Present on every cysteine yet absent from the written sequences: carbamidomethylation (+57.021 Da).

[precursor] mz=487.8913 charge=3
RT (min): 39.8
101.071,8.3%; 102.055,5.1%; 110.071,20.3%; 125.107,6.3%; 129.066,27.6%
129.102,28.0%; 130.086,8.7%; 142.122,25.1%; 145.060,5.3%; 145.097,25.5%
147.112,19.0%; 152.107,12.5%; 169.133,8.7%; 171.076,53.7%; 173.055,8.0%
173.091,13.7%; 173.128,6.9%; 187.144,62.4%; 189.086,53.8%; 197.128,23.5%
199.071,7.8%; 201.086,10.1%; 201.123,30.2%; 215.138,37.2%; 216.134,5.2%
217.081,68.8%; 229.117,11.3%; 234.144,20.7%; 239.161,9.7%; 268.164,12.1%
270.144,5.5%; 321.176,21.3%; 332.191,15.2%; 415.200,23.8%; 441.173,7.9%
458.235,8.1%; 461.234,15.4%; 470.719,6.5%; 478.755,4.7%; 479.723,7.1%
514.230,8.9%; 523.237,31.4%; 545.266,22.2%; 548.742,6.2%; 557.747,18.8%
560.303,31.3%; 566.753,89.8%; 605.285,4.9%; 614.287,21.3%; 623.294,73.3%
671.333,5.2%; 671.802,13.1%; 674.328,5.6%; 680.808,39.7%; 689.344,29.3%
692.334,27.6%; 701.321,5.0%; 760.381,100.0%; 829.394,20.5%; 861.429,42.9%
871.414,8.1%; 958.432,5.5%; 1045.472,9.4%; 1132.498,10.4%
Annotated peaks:
147.112 → y1
234.144 → y2
321.176 → y3
458.235 → y4
545.266 → y5
692.334 → y6
829.394 → y7
415.200 → y7++
958.432 → y8
479.723 → y8++
1045.472 → y9
523.237 → y9++
1132.498 → y10
566.753 → y10++
623.294 → y11++
680.808 → y12++
217.081 → b2
129.102 → y1-H2O
130.086 → y1-NH3
216.134 → y2-H2O
674.328 → y6-H2O
470.719 → y8-H2O++
514.230 → y9-H2O++
557.747 → y10-H2O++
614.287 → y11-H2O++
671.802 → y12-H2O++
199.071 → b2-H2O
189.086 → a2
173.128 → LS-CO internal
201.123 → LS internal
229.117 → DL internal
441.173 → SSEH internal
102.055 → imm. E
110.071 → imm. H
Assignment: TDLSSEHFSHSSK (confidence 99%)
Modifications: none; Formula: C61H92N18O24; Precursor mass error: -0.8 ppm; Matched intensity: 55%; Bond coverage: 12 of 12; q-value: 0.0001; Species: Homo sapiens; Observed mass: 1460.652 Da; Residues whose order the peaks leave open: none
Apparently also in the isolation window: LTAEVENAK [z=2] - b2 215.138, y3 332.191, y4 461.234, y5 560.303, y6 689.344, y7 760.381, y8 861.429

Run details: The study covers Homo sapiens and Mus musculus. Proteolysis: trypsin. MS/MS acquired on Q Exactive.